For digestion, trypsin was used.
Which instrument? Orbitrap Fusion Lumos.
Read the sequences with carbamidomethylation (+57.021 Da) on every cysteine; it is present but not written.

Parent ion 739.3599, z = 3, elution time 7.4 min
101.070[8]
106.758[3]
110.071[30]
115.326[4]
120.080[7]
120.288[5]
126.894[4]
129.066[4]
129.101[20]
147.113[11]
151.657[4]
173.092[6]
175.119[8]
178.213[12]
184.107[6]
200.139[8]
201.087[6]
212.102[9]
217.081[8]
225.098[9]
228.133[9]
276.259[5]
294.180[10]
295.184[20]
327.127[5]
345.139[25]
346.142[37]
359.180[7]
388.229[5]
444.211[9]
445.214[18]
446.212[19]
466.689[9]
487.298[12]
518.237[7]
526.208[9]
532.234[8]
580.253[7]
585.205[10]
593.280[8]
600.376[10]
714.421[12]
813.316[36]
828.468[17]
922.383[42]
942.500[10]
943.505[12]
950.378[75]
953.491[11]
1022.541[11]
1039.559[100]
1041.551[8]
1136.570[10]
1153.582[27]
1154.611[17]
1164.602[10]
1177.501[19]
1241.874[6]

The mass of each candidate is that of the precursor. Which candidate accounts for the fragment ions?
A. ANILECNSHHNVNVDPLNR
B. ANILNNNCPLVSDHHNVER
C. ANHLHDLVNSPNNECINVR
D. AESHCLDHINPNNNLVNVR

The peptide is AESHCLDHINPNNNLVNVR (D).

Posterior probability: 0.99
Peak annotations: 175.12 (y1) | 388.23 (y3) | 487.30 (y4) | 600.38 (y5) | 714.42 (y6) | 828.47 (y7) | 942.50 (y8) | 1039.56 (y9) | 201.09 (b2) | 585.21 (b5) | 813.32 (b7) | 950.38 (b8) | 532.23 (b9++) | 1177.50 (b10) | 1022.54 (y9-NH3) | 1136.57 (y10-NH3) | 466.69 (b8-H2O++) | 580.25 (b10-H2O++) | 173.09 (a2) | 922.38 (a8) | 184.11 (int(NP-CO)) | 200.14 (int(IN-CO)) | 212.10 (int(NP)) | 217.08 (int(ES)) | 225.10 (int(SH)) | 228.13 (int(IN)) | 526.21 (int(HCLD)) | 110.07 (H immonium) | 943.51 (y8 isotope)